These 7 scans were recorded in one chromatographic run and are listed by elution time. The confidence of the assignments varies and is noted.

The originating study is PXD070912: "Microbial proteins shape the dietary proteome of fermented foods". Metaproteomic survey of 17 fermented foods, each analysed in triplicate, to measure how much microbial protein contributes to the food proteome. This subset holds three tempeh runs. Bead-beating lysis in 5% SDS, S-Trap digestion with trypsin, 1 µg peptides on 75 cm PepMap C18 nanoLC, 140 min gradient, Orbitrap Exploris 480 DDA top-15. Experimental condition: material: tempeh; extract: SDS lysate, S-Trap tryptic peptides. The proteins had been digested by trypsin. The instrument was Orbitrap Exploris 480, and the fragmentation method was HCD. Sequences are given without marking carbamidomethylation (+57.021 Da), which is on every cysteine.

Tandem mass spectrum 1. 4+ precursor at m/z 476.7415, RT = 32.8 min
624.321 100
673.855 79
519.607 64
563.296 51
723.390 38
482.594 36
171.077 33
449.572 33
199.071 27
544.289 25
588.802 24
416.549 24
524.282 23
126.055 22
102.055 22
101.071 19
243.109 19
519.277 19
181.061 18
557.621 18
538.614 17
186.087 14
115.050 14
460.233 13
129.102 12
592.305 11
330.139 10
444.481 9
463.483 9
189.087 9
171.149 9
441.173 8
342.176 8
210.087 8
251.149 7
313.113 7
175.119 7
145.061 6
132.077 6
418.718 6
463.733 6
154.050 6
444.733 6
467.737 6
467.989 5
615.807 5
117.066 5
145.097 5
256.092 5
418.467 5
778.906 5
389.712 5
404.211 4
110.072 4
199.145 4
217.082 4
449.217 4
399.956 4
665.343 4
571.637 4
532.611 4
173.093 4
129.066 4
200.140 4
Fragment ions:
175.119 y1 +R
460.233 y8++
524.282 y9++ +K
588.802 y10++ +E
624.321 y11++ +A
416.549 y11+++
673.855 y12++ +V
449.572 y12+++
723.390 y13++ +V
482.594 y13+++
544.289 y15+++ +GQ
563.296 y16+++ +G
592.305 y17+++ +S
444.481 y17++++
217.082 b2 +ES
615.807 y11-NH3++
665.343 y12-NH3++
778.906 y14-NH3++
199.071 b2-H2O
256.092 b3-H2O
313.113 b4-H2O
441.173 b5-H2O
102.055 a1
189.087 a2
115.050 internal GG
117.066 internal SG-CO
145.061 internal SG
145.097 internal TA-CO
171.149 internal VV-CO
173.093 internal TA
186.087 internal GQ
199.145 internal VV
243.109 internal GGQ
330.139 internal SGGQ
342.176 internal GGQV
101.071 immonium Q
444.733 y17++++ 13C
ID: ESGGQVVAEKGRETETAR
Estimated probability: 0.99
Modifications: none
Precursor error: -1.4 ppm
Matched intensity: 70%

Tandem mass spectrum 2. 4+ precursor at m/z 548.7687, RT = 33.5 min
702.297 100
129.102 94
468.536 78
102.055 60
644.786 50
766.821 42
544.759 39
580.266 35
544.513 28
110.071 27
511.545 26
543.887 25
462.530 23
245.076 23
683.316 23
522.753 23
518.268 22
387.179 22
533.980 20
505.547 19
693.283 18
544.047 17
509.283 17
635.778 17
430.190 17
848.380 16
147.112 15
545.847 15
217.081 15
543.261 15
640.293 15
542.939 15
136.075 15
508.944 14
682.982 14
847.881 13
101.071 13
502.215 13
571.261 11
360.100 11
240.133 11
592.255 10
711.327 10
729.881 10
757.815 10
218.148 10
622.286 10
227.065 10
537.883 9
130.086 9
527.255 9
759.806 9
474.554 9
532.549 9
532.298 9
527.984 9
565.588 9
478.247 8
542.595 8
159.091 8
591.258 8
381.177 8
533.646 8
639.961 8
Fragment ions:
518.268 y5
711.327 y13++
474.554 y13+++
847.881 y16++ +GSE
565.588 y16+++
240.133 b2-NH3
544.513 p-NH3++++
101.071 immonium Q
102.055 immonium E
110.071 immonium H
136.075 immonium Y
544.759 p-NH3++++ 13C
848.380 y16++ 13C
ID: KQQLGSEGYHEMGTKGGQTR
Estimated probability: 0.60

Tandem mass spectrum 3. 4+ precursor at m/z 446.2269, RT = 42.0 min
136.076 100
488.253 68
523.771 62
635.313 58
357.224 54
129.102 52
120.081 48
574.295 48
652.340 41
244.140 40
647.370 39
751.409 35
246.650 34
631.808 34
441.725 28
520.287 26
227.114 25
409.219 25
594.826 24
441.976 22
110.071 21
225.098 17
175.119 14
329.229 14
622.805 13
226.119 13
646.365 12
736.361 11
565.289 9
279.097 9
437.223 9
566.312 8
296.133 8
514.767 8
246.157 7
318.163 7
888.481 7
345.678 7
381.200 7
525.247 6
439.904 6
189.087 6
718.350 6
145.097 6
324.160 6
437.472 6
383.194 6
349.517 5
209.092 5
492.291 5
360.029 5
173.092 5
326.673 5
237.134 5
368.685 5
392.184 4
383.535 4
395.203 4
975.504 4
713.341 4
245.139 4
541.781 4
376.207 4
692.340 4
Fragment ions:
175.119 y1 +R
246.157 y2 +A
409.219 y3 +Y
652.340 y5 +KD
326.673 y5++
751.409 y6 +V
376.207 y6++
975.504 y8 +SH
488.253 y8++
523.771 y9++ +A
349.517 y9+++
574.295 y10++ +T
631.808 y11++ +D
713.341 y12++ +Y
244.140 b2 +SR
357.224 b3 +I
520.287 b4 +Y
635.313 b5 +D
318.163 b5++
736.361 b6 +T
368.685 b6++
514.767 y9-H2O++
565.289 y10-H2O++
622.805 y11-H2O++
227.114 b2-NH3
718.350 b6-H2O
329.229 a3
492.291 a4
441.725 p-H2O++++
441.976 p-NH3++++
145.097 internal TA-CO
173.092 internal TA
225.098 internal SH
237.134 internal HV
279.097 internal YD
296.133 internal ASH
392.184 internal IYD
395.203 internal ASHV
110.071 immonium H
136.076 immonium Y
ID: SRIYDTASHVKDYAR
Estimated probability: 0.99
Modifications: none
Precursor error: -4.0 ppm
Matched intensity: 73%

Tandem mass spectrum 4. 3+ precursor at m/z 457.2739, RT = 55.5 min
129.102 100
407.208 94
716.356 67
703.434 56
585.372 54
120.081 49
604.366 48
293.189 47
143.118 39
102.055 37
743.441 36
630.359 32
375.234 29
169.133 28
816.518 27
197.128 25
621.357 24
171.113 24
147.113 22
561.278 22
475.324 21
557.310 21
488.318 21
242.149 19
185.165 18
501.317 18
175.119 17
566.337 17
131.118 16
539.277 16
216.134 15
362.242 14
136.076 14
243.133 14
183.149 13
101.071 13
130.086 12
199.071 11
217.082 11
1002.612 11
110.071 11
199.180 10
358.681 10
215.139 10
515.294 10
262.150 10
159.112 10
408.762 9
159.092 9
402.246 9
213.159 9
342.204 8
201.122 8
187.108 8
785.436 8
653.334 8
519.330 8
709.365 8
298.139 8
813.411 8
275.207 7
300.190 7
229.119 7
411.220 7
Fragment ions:
175.119 y1 +R
262.150 y2 +S
375.234 y3 +I
488.318 y4 +L
585.372 y5 +P
293.189 y5++
785.436 b7
102.055 immonium E
ID: VKELVSEPLISR
Estimated probability: 0.90
Modifications: none
Precursor error: +1.6 ppm
Matched intensity: 16%
Apparently also in the isolation window: LQESVIVEISKK (3+, m/z 458.27): y1 147.113, b2 242.149, y2 275.207, y3 362.242, y4 475.324, y5 604.366, y6 703.434, y7 816.518, y9 1002.612

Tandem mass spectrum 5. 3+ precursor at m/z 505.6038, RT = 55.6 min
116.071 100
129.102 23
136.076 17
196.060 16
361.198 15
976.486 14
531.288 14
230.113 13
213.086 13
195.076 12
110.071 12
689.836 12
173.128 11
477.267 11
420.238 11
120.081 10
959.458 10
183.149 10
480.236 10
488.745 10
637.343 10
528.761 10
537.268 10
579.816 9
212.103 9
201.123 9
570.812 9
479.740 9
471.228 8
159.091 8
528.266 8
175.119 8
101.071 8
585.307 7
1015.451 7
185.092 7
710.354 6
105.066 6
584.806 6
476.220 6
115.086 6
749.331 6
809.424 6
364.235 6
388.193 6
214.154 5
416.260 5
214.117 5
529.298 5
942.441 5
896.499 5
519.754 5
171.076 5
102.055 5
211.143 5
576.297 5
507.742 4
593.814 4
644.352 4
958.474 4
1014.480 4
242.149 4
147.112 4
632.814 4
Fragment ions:
116.071 y1 +P
230.113 y2 +N
242.149 b2 +QL
976.486 b9
488.745 b9++
537.268 b10++ +P
593.814 b11++ +L
212.103 y2-H2O
213.086 y2-NH3
958.474 b9-H2O
959.458 b9-NH3
479.740 b9-H2O++
480.236 b9-NH3++
528.266 b10-H2O++
528.761 b10-NH3++
584.806 b11-H2O++
101.071 a1
214.154 a2
183.149 internal PL-CO
211.143 internal PL
214.117 internal VN
136.076 immonium Y
585.307 b11-H2O++ 13C
ID: QLKYQGNSGPLVNP
Estimated probability: 0.90
Modifications: none
Precursor error: +0.4 ppm
Matched intensity: 47%

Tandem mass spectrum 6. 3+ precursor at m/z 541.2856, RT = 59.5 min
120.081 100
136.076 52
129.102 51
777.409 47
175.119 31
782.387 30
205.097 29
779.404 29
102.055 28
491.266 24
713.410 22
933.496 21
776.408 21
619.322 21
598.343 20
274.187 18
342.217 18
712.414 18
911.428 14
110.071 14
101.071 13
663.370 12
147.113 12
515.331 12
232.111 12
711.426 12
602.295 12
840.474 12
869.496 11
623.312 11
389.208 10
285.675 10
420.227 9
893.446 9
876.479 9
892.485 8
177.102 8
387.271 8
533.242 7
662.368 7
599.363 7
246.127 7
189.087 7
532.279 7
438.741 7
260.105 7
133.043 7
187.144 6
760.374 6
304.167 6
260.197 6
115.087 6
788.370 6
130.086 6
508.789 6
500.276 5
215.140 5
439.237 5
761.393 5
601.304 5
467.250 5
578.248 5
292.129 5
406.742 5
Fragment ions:
147.113 y1 +K
260.197 y2 +I
420.227 y3 +C
491.266 y4 +A
619.322 y5 +Q
782.387 y6 +Y
911.428 y7 +E
260.105 b2 +CV
598.343 b5 +KPL
711.426 b6 +L
129.102 y1-H2O
130.086 y1-NH3
602.295 y5-NH3
133.043 a1
232.111 a2
101.071 immonium Q
102.055 immonium E
136.076 immonium Y
ID: CVKPLLEYQACIK
Estimated probability: 0.99
Modifications: only the fixed ones
Precursor error: -1.1 ppm
Matched intensity: 35%

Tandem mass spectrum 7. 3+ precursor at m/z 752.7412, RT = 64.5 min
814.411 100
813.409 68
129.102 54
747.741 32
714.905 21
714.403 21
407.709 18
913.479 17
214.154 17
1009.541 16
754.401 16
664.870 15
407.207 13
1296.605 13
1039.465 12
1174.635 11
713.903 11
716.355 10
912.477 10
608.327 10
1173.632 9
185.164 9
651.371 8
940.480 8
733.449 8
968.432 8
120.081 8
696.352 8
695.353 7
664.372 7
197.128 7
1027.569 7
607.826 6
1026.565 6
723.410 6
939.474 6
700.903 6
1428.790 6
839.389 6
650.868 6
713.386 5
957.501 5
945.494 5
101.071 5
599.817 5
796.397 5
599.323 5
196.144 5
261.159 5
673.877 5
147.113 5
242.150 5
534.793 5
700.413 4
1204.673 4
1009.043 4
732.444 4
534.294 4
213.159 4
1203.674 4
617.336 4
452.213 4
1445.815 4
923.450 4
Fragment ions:
147.113 y1 +K
716.355 y6
813.409 y7 +P
407.207 y7++
912.477 y8 +V
650.868 y11++ +KFL
242.150 b2 +QI
129.102 y1-H2O
695.353 b6-NH3
939.474 b8-NH3
101.071 a1
214.154 a2
452.213 internal PPQE
732.444 internal PFKFLV
120.081 immonium F
651.371 y11++ 13C
ID: QIKNNNPFKFLVPPQESQK
Estimated probability: 0.90
Modifications: none
Precursor error: -2.0 ppm
Matched intensity: 31%